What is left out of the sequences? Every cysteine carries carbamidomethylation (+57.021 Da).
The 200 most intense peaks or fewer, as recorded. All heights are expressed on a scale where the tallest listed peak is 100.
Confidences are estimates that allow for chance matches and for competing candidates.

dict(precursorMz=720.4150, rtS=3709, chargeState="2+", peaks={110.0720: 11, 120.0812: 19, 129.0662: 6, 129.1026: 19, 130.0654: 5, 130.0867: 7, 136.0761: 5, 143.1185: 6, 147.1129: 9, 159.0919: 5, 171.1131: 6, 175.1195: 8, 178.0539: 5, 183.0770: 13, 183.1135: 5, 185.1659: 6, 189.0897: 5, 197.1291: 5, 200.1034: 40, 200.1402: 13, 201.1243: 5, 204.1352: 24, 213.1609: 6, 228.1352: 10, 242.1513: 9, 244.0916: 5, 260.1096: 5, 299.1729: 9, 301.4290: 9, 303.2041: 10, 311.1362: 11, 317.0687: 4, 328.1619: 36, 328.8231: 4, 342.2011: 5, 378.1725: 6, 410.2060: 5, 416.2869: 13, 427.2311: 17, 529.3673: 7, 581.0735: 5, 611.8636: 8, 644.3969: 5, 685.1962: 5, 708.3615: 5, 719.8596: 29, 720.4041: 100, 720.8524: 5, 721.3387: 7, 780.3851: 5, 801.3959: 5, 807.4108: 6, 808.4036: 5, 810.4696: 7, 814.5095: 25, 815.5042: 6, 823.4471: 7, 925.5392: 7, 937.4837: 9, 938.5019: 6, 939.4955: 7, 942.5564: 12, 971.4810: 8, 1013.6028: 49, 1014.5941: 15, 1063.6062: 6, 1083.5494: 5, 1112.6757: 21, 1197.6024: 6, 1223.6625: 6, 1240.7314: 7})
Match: AQQVAQGLDILVGK
Est. probability: 0.99
Modified residues: none | Elemental formula: C63H110N18O20 | Calculated monoisotopic mass: 1438.8144 Da | Error: +0.7 ppm | Protein: Vinculin (vcla, B3DI32) | Taxon: Danio rerio
Peak annotations:
y1 147.1129
y2 204.1352
y3 303.2041
y4 416.2869
y5 529.3673
y6 644.3969
y8 814.5095
y9 942.5564
y10 1013.6028
y11 1112.6757
y12 1240.7314
b2 200.1034
b3 328.1619
b4 427.2311
y1-H2O 129.1026
y1-NH3 130.0867
y9-NH3 925.5392
y12-H2O^2 611.8636
b2-NH3 183.0770
b3-NH3 311.1362
b4-NH3 410.2060
internal-VA-CO 143.1185
internal-VA 171.1131
internal-LV-CO 185.1659
internal-QV-CO 200.1402
internal-LV 213.1609
internal-QV 228.1352
internal-QVA 299.1729
internal-LDI 342.2011

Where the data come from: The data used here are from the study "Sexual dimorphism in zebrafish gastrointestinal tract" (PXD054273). This sample is of Danio rerio origin. Sample conditions: material: gastrointestinal tract. Digestion was done with trypsin. Peptides were fragmented with HCD and the spectra were recorded on Q Exactive HF.